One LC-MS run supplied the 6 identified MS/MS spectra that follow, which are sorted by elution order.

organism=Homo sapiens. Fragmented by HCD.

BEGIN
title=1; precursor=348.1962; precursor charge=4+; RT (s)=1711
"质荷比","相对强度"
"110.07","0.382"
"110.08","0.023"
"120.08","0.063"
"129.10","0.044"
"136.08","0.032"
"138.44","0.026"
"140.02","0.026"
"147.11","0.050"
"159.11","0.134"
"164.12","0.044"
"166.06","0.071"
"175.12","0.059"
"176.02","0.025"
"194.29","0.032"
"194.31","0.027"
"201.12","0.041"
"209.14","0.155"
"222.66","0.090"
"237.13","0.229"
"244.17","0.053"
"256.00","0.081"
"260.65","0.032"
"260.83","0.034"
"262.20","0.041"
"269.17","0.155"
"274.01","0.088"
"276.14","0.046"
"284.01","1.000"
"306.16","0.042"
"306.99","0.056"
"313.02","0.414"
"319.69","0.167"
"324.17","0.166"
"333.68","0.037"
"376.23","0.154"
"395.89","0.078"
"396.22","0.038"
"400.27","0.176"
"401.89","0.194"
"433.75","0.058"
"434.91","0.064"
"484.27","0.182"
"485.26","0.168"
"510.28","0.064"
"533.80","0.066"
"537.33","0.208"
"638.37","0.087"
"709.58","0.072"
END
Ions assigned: 110.07 imm H | 237.13 internal-VH | 537.33 y4 | 401.89 y10³⁺ | 484.27 y8²⁺ | 400.27 y3 | 319.69 y5²⁺ | 324.17 b3 | 209.14 internal-VH-CO | 269.17 y4²⁺ | 376.23 y6²⁺ | 159.11 a2 | 638.37 y5 | 533.80 y9²⁺ | 434.91 y11³⁺ | 433.75 y7²⁺ | 244.17 y2 | 147.11 y1 | 129.10 y1-H2O | 306.16 b3-H2O | 201.12 internal-VT | 260.65 y4-NH3²⁺
Ranking:
#1 SVHVTDLTHRPK (confidence 99%)
Bond coverage: 11 of 11

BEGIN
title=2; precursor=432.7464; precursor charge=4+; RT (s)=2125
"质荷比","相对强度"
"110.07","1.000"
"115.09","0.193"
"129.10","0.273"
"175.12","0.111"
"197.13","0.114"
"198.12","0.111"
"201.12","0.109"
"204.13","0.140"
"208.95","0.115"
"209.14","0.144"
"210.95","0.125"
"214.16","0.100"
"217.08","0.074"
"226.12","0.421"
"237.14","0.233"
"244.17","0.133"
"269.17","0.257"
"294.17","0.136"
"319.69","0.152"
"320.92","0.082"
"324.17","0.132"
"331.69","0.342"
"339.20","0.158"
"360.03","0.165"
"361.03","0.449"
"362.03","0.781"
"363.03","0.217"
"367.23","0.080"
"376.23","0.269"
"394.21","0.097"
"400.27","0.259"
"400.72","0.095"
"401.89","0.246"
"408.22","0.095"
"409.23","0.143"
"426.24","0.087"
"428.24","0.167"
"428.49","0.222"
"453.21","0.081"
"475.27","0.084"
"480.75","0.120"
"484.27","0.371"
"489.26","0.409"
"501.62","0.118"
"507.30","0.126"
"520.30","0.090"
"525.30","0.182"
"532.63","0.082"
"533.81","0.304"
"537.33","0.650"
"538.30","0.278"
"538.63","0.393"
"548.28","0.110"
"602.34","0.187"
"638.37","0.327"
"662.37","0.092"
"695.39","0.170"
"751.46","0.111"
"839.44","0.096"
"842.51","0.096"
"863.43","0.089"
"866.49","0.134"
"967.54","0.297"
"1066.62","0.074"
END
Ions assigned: 110.07 imm H | 537.33 y4 | 226.12 b2 | 489.26 b9²⁺ | 484.27 y8²⁺ | 331.69 b6²⁺ | 638.37 y5 | 533.81 y9²⁺ | 967.54 y8 | 129.10 y1-H2O | 376.23 y6²⁺ | 400.27 y3 | 269.17 y4²⁺ | 401.89 y10³⁺ | 237.14 internal-VH | 428.49 p-NH3⁴⁺ | 602.34 y10²⁺ | 525.30 b5 | 695.39 y12²⁺ | 428.24 p-H2O⁴⁺ | 339.20 b3 | 319.69 y5²⁺ | 209.14 internal-VH-CO | 294.17 internal-HR | 866.49 y7 | 244.17 y2 | 324.17 internal-SVH | 507.30 b5-H2O | 480.75 b9-NH3²⁺ | 501.62 y13³⁺ | 751.46 y6 | 198.12 a2 | 201.12 internal-LS | 408.22 b4-H2O | 662.37 b6 | 520.30 y4-NH3 | 426.24 b4 | 475.27 y8-H2O²⁺ | 453.21 internal-HVTD | 367.23 y6-H2O²⁺ | 217.08 internal-TD
Ranking:
#1 PQLSVHVTDLTHRPK (confidence 99%)
Bond coverage: 12 of 14

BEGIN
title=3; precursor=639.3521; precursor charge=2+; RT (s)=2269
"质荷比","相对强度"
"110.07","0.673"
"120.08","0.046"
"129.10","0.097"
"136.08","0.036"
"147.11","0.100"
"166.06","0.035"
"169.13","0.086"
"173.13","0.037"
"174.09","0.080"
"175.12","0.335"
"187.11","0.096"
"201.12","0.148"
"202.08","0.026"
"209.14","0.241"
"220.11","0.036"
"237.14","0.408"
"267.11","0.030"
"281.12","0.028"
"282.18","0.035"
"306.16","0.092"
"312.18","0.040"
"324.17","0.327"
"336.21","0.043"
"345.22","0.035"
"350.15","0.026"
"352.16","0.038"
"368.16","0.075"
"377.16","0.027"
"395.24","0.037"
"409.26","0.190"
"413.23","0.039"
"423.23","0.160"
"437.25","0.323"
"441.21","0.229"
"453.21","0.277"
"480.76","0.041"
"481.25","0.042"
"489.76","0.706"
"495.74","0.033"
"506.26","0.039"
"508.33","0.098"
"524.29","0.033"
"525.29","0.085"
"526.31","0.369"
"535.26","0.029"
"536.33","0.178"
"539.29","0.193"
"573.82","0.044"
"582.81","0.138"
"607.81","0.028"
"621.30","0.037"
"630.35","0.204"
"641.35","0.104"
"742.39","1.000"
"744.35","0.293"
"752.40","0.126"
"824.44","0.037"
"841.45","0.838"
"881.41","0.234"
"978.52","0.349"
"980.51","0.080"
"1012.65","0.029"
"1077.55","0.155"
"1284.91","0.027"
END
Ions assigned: 742.39 y6 | 841.45 y7 | 489.76 y8²⁺ | 110.07 imm H | 237.14 internal-VH | 526.31 y4 | 978.52 y8 | 175.12 y1 | 324.17 internal-SVH | 437.25 b4 | 453.21 internal-HVTD | 209.14 internal-VH-CO | 630.35 p-H2O²⁺ | 539.29 y9²⁺ | 409.26 a4 | 536.33 b5 | 201.12 b2 | 582.81 y10²⁺ | 752.40 b7 | 641.35 y5 | 508.33 a5 | 187.11 internal-SV | 306.16 internal-SVH-H2O | 573.82 y10-H2O²⁺ | 336.21 internal-VHV | 481.25 y8-NH3²⁺ | 480.76 y8-H2O²⁺ | 312.18 y2 | 413.23 y3 | 173.13 a2 | 824.44 y7-NH3 | 282.18 b3-H2O
Ranking:
#1 LSVHVTDLTHR (confidence 99%)
Bond coverage: 10 of 10

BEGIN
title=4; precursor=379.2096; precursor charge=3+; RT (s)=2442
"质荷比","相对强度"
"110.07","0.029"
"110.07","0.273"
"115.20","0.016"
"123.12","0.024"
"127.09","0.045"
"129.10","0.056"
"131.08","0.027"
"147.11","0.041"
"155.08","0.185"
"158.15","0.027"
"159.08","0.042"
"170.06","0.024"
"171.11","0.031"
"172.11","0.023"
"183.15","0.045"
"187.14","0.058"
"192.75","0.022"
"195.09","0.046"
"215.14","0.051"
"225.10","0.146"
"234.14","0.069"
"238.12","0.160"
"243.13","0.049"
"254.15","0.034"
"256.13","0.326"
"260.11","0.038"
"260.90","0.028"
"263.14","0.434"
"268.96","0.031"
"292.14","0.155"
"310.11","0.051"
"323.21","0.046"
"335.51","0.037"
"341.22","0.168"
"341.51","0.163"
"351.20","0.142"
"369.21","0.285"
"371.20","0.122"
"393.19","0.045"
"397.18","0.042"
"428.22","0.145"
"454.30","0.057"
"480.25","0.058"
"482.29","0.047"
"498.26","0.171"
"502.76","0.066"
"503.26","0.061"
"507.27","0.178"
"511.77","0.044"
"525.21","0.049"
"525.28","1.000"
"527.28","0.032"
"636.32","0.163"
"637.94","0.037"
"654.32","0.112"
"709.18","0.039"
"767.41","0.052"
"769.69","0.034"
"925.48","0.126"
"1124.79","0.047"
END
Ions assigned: 525.28 y5 | 263.14 y5²⁺ | 256.13 internal-PGT | 369.21 b4 | 110.07 imm H | 155.08 internal-PG | 507.27 y5-H2O | 498.26 internal-PGTLE | 341.22 a4 | 636.32 y6-H2O | 341.51 y10³⁺ | 238.12 internal-PGT-H2O | 292.14 internal-PGH | 225.10 internal-HS | 428.22 y4 | 351.20 b4-H2O | 925.48 y9 | 371.20 y3 | 654.32 y6 | 234.14 y2 | 502.76 y10-H2O²⁺ | 503.26 y10-NH3²⁺ | 187.14 internal-TL-CO | 454.30 a5 | 129.10 y1-H2O | 767.41 y7 | 215.14 internal-TL | 243.13 internal-LE | 482.29 b5 | 195.09 internal-GH | 127.09 internal-PG-CO | 183.15 a2 | 511.77 y10²⁺ | 159.08 internal-GT | 147.11 y1 | 131.08 internal-GT-CO
Ranking:
#1 IPGTLEPGHSK (confidence 99%)
Bond coverage: 9 of 10

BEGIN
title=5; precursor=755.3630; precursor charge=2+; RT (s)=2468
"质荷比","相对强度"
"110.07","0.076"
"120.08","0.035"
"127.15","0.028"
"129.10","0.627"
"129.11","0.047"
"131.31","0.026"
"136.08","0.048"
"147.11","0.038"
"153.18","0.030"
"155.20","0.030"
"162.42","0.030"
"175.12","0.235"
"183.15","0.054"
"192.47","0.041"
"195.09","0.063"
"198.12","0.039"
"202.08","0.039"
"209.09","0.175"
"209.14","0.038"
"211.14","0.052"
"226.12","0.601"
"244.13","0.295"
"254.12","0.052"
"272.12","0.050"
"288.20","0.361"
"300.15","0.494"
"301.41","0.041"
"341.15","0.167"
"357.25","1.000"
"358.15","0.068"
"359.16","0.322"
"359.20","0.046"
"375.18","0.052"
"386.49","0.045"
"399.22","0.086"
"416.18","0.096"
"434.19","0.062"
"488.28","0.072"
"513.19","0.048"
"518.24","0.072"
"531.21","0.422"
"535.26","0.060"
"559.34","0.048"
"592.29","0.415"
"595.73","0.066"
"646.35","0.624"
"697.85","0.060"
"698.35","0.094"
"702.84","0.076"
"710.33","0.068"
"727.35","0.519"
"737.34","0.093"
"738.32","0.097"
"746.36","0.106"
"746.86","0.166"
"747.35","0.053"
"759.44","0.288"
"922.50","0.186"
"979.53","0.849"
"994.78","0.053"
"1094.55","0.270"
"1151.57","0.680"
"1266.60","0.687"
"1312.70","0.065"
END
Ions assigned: 979.53 y9 | 1266.60 y12 | 1151.57 y11 | 646.35 y6 | 226.12 b2-H2O | 531.21 b5 | 288.20 y2 | 359.16 b3 | 244.13 b2 | 759.44 y7 | 1094.55 y10 | 175.12 y1 | 922.50 y8 | 341.15 b3-H2O | 746.86 p-NH3²⁺ | 746.36 p-H2O²⁺ | 416.18 b4 | 698.35 y13²⁺ isotope | 488.28 y4 | 697.85 y13²⁺ | 254.12 internal-AAE-H2O | 272.12 internal-AAE | 513.19 b5-H2O | 136.08 imm Y
Ranking:
#1 DKDGN(deam)GYISAAELR (confidence 99%)
Bond coverage: 11 of 13

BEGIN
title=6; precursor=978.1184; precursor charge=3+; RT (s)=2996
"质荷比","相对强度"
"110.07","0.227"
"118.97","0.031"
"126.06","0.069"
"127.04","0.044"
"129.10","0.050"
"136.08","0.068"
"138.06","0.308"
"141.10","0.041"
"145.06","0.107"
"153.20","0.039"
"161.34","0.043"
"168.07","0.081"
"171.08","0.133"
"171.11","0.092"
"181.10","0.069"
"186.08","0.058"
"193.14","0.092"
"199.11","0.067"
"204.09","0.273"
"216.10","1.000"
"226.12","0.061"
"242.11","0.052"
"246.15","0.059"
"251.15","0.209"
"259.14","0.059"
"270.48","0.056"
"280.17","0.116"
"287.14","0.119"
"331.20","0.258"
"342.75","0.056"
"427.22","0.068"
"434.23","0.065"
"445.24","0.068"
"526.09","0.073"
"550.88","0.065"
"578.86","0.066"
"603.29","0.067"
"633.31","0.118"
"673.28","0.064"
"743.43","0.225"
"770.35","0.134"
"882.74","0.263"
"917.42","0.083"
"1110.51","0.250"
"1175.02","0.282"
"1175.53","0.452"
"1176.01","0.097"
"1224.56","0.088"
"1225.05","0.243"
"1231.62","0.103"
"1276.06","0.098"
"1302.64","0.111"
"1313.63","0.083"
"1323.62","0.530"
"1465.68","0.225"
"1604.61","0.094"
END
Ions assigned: 216.10 b3 | 1323.62 y23²⁺ | 1175.53 y20²⁺ isotope | 1175.02 y20²⁺ | 331.20 y3 | 1110.51 y19²⁺ | 110.07 imm H | 1465.68 y13 | 251.15 internal-LH | 770.35 y7 | 287.14 b4 | 633.31 y6 | 1302.64 y12 | 145.06 b2 | 171.11 internal-PT-CO | 1224.56 y21²⁺ | 917.42 y8 | 181.10 internal-PT-H2O | 427.22 y4-H2O | 136.08 imm Y | 445.24 y4 | 199.11 internal-PT | 259.14 a4 | 129.10 y1-H2O
Ranking:
#1 SGAAPTVEMDEELHYASLNFHGMNPSK (confidence 99%)
Bond coverage: 13 of 26